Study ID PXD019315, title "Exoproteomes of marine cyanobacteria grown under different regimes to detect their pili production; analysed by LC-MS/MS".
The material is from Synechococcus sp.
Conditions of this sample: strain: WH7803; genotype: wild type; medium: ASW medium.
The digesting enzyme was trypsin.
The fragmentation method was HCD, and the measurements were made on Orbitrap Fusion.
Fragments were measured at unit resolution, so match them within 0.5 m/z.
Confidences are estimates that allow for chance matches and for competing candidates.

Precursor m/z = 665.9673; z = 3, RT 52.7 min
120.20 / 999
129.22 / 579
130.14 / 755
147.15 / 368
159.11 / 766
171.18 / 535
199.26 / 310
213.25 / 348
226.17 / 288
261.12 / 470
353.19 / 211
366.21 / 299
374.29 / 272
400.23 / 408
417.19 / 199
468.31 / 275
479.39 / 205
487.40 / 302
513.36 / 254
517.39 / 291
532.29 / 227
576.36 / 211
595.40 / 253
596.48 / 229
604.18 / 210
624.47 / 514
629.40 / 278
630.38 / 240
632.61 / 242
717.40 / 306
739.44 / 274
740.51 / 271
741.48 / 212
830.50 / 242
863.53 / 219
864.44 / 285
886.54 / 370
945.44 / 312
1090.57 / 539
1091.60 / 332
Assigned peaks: 147.15 y1; 261.12 y2; 374.29 y3; 487.40 y4; 624.47 y5; 739.44 y6; 886.54 y7; 517.39 y8++; 1090.57 y9; 632.61 y16+++; 199.26 b2; 629.40 b11++; 129.22 y1-H2O; 130.14 y1-NH3; 353.19 b4-H2O; 945.44 b9-H2O; 171.18 a2; 120.20 immonium F; 159.11 immonium W; 1091.60 y9 iso1
Best candidate: TPDGM[Oxidation]DSWGFFDHLLNK
Confidence: 98%
Modifications: oxidation on M5 | Elemental formula: C90H126N22O28S | Calculated mass: 1994.8833 Da | Precursor error: -1.6 ppm | Backbone bonds with an ion: 11 of 16 | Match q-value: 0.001 | Stretches of unproven order: D3-W8